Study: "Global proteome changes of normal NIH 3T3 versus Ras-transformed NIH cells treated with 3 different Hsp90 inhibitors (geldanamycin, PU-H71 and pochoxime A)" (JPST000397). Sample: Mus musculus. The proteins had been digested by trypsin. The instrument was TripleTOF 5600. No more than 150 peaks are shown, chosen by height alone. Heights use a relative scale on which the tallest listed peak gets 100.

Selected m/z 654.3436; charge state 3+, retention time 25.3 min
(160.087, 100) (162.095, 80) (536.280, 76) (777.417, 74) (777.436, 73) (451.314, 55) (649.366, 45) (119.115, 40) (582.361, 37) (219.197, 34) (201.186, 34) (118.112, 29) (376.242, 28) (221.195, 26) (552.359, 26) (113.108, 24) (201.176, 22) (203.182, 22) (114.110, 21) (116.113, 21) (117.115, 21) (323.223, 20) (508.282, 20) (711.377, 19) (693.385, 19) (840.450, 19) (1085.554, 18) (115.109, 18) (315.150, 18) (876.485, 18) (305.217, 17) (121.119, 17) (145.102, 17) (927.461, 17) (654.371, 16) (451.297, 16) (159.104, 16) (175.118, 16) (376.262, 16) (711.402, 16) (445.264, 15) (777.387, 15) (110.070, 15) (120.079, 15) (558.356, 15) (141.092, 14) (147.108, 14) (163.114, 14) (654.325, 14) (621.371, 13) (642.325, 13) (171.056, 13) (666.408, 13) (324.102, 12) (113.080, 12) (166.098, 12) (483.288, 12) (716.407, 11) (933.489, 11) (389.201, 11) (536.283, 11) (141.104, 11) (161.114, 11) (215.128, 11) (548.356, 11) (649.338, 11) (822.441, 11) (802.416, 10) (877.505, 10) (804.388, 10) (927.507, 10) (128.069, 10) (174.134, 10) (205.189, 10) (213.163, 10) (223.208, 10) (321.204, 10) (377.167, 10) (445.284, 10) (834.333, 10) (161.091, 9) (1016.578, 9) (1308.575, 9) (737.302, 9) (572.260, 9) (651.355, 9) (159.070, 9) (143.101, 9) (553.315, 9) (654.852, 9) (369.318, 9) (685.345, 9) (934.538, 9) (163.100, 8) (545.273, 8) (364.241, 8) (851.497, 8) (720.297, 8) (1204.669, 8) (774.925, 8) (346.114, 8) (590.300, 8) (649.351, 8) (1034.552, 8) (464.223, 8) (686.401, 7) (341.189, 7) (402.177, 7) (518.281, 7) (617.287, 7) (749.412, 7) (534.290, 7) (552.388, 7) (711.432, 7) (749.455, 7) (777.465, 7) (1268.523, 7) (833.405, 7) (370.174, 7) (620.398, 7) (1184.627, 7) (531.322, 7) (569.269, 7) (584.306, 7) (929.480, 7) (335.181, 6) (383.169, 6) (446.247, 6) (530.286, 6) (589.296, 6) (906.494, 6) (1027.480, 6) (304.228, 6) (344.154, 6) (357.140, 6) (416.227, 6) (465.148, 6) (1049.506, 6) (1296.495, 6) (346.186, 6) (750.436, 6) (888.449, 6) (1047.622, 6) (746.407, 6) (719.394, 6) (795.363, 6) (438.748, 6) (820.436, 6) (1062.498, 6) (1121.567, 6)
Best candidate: [+304.2054]-AC[+57.0215]LQVGTSEEMK[+304.2054]
Confidence: confident, 99%
Elemental formula: C68[13C]14H141N21[15N]2O27S2; Calculated monoisotopic mass: 1960.0219 Da; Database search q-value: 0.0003; From protein: Nuclear pore complex protein Nup214 (Nup214, Q80U93); Species: Mus musculus
Marked peaks:
reporter ion: 113.108
reporter ion: 114.110
reporter ion: 115.109
reporter ion: 116.113
reporter ion: 117.115
reporter ion: 118.112
reporter ion: 119.115
reporter ion: 121.119
int(C[+57.0215]LQ): 402.177
y1: 451.314
a2: 508.282
b2: 536.280
y2: 582.361
y8-NH3++: 584.306
a3: 621.371
b3: 649.366
y3-H2O: 693.385
y3: 711.402
b4: 777.417
y4-H2O: 822.441
y4: 840.450
b5: 876.485
y5: 927.461
b7: 1034.552
y7: 1085.554
y8: 1184.627